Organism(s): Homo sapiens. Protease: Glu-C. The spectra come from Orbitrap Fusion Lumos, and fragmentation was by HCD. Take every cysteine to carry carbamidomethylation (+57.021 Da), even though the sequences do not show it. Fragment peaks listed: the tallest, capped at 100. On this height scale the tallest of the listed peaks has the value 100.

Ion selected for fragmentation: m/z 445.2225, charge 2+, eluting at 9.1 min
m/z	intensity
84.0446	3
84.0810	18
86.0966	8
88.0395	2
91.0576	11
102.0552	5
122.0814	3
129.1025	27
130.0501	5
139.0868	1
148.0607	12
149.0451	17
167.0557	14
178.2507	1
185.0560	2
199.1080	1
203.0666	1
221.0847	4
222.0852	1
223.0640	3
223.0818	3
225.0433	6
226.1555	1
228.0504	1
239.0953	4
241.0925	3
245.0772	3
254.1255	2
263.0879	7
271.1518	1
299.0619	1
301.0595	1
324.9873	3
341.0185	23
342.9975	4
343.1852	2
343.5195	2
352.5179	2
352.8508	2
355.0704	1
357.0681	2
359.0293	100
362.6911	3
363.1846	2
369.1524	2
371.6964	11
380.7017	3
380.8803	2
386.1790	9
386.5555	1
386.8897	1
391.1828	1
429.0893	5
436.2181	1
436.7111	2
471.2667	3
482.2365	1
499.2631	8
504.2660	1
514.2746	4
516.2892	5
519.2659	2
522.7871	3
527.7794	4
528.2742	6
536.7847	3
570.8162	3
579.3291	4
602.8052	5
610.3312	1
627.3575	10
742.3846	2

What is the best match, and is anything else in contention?
NRDLKDE (confident)

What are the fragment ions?
84.0446 [immonium E-H2O], 84.0810 [immonium K-NH3], 86.0966 [immonium L/I], 88.0395 [immonium D], 102.0552 [immonium E], 130.0501 [y1-H2O], 148.0607 [y1], 245.0772 [y2-H2O], 254.1255 [b2-NH3], 263.0879 [y2], 271.1518 [b2], 362.6911 [b6-H2O++], 363.1846 [b6-NH3++], 369.1524 [b3-NH3], 371.6964 [b6++], 386.1790 [b3], 391.1828 [y3], 436.2181 [prec-H2O++], 436.7111 [prec-NH3++], 471.2667 [a4], 482.2365 [b4-NH3], 499.2631 [b4], 504.2660 [y4], 610.3312 [b5-NH3], 627.3575 [b5], 742.3846 [b6]

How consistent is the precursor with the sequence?
The error is +0.4 ppm, given a calculated m/z of 445.2223.

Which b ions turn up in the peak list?
b2, b3, b4, b5 and b6.